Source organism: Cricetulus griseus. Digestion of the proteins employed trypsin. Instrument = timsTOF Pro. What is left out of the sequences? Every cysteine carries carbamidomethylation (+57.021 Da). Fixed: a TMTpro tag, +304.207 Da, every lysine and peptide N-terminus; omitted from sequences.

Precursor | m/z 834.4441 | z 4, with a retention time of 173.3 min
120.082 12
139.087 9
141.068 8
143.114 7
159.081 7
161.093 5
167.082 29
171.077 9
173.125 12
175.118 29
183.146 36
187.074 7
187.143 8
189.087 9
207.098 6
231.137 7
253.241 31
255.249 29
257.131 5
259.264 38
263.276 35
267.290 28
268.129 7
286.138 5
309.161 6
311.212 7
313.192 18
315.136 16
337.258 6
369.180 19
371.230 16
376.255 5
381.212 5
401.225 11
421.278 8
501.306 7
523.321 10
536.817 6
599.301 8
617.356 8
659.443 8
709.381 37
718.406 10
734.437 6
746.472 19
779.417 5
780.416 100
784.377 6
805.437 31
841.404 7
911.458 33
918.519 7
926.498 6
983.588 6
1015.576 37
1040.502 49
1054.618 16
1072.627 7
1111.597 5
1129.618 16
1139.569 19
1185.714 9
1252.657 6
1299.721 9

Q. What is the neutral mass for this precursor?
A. First m/z − 1.00728, then × 4: 3333.747 Da.

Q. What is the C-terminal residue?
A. Arginine (R).

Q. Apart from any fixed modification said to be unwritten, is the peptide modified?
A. None to report.

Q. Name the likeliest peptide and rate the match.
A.
- AFADAMEVIPSTLAENAGLNPISTVTELR (very high)

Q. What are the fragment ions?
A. 120.082 [imm F]; 161.093 [internal-ST-CO]; 171.077 [internal-ST-H2O]; 175.118 [y1]; 189.087 [internal-ST]; 268.129 [internal-PST-H2O]; 286.138 [internal-PST]; 376.255 [b1]; 523.321 [b2]; 599.301 [internal-PSTLAE]; 617.356 [y5]; 709.381 [b4]; 718.406 [y6]; 780.416 [b5]; 805.437 [y7]; 911.458 [b6]; 918.519 [y8]; 1015.576 [y9]; 1040.502 [b7]; 1111.597 [y10-H2O]; 1129.618 [y10]; 1139.569 [b8]; 1252.657 [b9]; 1299.721 [y12]

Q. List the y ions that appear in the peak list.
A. y1, y5, y6, y7, y8, y9, y10 and y12.

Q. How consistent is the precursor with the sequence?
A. Theoretical m/z = 834.4436, thus error = +0.7 ppm.

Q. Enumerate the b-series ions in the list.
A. b1, b2, b4, b5, b6, b7, b8 and b9.